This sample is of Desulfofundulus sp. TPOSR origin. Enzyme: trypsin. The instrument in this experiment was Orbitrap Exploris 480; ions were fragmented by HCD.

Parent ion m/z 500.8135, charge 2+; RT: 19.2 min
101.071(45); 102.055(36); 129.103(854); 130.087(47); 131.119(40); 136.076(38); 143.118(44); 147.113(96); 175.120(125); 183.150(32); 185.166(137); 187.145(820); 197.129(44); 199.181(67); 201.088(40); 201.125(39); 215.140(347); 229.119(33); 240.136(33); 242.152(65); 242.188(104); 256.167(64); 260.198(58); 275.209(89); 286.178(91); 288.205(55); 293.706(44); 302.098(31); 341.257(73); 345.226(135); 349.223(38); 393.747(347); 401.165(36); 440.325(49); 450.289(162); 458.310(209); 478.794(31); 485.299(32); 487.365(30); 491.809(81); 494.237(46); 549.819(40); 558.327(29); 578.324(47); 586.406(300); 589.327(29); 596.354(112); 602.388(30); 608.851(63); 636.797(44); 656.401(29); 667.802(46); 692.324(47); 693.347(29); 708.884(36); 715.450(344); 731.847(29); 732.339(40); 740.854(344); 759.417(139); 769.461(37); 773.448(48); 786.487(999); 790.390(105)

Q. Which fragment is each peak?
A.
175.120: y1+ +R
288.205: y2+ +L
345.226: y3+ +G
458.310: y4+ +I
586.406: y5+ +K
293.706: y5++
715.450: y6+ +E
786.487: y7+ +A
393.747: y7++
450.289: y8++ +L
215.140: b2+ +TL
286.178: b3+ +A
656.401: b6+ +EKI
349.223: y6-H2O++
769.461: y7-NH3+
197.129: b2-H2O+
187.145: a2+
491.809: parent-H2O++
201.088: int. AE
242.188: int. KI
102.055: immonium E

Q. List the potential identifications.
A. TLAEKIGLR (near certain)